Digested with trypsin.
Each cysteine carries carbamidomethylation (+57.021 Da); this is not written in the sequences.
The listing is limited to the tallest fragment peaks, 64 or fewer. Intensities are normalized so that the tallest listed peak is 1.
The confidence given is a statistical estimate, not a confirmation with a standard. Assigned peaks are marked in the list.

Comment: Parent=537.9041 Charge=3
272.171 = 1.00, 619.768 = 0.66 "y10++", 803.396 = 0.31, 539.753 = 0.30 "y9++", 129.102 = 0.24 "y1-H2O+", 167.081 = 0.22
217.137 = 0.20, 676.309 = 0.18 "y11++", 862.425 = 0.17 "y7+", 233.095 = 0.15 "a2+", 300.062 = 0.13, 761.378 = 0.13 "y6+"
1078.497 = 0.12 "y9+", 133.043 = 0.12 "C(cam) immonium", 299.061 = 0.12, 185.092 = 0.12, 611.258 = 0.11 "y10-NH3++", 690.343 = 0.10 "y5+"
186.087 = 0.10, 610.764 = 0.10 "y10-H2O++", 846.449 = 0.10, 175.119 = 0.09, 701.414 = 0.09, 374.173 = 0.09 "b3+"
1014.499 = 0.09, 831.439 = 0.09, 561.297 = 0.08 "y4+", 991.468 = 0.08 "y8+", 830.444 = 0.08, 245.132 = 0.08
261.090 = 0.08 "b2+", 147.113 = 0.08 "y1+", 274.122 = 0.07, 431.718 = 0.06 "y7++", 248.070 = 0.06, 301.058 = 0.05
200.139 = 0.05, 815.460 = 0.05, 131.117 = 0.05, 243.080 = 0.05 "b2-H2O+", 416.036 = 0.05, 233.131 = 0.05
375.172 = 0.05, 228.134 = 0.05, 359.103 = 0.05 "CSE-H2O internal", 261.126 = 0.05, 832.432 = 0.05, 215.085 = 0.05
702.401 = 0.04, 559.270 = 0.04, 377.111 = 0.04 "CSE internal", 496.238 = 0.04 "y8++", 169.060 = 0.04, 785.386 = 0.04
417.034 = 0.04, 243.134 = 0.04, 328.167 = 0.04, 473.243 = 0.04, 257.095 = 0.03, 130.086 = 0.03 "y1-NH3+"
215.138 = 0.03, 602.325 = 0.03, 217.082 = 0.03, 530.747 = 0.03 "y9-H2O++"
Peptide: EMICSETAEEREK (prob. 99%)
Modified residues: only the fixed ones | Molecular formula: C63H106N18O27S2 | Theoretical neutral mass: 1610.6916 Da | Mass error: -0.7 ppm | Share of listed intensity explained: 44% | Neutral mass: 1610.690 Da | Residues the ladder does not order: E1-M2, E10-E12